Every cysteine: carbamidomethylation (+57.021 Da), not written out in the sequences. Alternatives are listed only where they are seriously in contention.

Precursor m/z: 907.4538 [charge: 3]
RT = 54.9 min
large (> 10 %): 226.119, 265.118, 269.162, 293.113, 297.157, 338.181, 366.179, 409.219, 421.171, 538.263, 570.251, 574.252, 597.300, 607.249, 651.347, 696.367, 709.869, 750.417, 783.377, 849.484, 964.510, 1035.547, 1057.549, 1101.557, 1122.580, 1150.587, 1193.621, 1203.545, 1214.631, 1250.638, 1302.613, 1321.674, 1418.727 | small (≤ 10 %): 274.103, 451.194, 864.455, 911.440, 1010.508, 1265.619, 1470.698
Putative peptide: YEQWPVREDVPAGASADVVLEAYR
Match probability: 99%
PTMs: none
Error: +5.6 ppm
Bonds covered: 17 of 23
Order taken from the database: Y1-E2, P5-D9, Y23-R24
What each peak is: internal PAG = 226.119 | a2+ = 265.118 | internal SAD = 274.103 | b2+ = 293.113 | internal PAGA = 297.157 | y2+ = 338.181 | y3+ = 409.219 | b3+ = 421.171 | y4+ = 538.263 | internal PVRED = 597.300 | b4+ = 607.249 | y5+ = 651.347 | internal PVREDV = 696.367 | y14++ = 709.869 | y6+ = 750.417 | y7+ = 849.484 | y8+ = 964.510 | y9+ = 1035.547 | y20++ = 1057.549 | y10+ = 1122.580 | y21++ = 1150.587 | y11+ = 1193.621 | b9+ = 1203.545 | y12+ = 1250.638 | b10+ = 1302.613 | y13+ = 1321.674 | y14+ = 1418.727 | b12+ = 1470.698

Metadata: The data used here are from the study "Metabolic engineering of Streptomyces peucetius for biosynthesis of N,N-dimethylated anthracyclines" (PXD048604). Taxonomy: Streptomyces peucetius subsp. caesius. Peptides were produced with trypsin as the protease. Acquisition: HCD on Q Exactive HF.